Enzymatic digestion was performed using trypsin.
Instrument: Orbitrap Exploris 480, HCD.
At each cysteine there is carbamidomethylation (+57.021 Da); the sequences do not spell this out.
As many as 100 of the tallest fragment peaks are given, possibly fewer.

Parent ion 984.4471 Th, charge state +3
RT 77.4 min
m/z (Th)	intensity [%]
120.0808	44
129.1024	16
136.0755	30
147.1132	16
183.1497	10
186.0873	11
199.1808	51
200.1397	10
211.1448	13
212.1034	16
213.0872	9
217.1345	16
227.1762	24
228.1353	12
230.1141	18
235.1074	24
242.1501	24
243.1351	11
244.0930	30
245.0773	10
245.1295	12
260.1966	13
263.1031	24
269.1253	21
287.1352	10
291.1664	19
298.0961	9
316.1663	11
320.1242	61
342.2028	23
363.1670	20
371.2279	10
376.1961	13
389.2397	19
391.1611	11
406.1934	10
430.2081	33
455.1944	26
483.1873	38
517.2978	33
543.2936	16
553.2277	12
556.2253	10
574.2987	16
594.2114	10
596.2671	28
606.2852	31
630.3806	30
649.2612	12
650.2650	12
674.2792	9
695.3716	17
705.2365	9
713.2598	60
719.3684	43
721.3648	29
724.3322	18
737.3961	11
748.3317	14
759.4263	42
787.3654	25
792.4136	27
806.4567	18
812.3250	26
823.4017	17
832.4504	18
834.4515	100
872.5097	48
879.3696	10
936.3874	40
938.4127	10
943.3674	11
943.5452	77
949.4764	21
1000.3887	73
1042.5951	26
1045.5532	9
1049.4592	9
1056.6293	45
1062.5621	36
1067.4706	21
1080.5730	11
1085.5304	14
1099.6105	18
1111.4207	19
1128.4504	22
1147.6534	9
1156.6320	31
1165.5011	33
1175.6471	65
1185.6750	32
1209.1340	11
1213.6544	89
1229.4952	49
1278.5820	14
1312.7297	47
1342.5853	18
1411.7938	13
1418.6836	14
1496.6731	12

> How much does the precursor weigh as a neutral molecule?
With 1.00728 as the proton mass, (m/z − 1.00728) × 3 = 2950.319 Da.

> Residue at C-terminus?
The residue is lysine (K).

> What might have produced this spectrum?
DFGYLQVDEPFANLLTQGMVCM[Oxidation]DGSK (confidence 0.99)

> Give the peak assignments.
147.1132 y1, 291.1664 y3, 406.1934 y4, 553.2277 y5, 713.2598 y6, 812.3250 y7, 943.3674 y8, 1000.3887 y9, 1128.4504 y10, 1229.4952 y11, 1342.5853 y12, 263.1031 b2, 320.1242 b3, 483.1873 b4, 596.2671 b5, 724.3322 b6, 823.4017 b7, 1067.4706 b9, 1496.6731 b13, 129.1024 y1-H2O, 649.2612 y6-CH4SO, 748.3317 y7-CH4SO, 879.3696 y8-CH4SO, 936.3874 y9-CH4SO, 1111.4207 y10-NH3, 1165.5011 y11-CH4SO, 1278.5820 y12-CH4SO, 1049.4592 b9-H2O, 235.1074 a2, 455.1944 a4, 269.1253 internal-TQG-H2O, 287.1352 internal-TQG, 316.1663 internal-PFA, 430.2081 internal-PFAN, 543.2936 internal-PFANL, 120.0808 imm F, 136.0755 imm Y

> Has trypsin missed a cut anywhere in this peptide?
It has none.

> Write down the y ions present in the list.
y1, y3, y4, y5, y6, y7, y8, y9, y10, y11 and y12.

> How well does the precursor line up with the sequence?
With a calculated m/z of 984.4468, the error comes to +0.3 ppm.

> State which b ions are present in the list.
b2, b3, b4, b5, b6, b7, b9 and b13.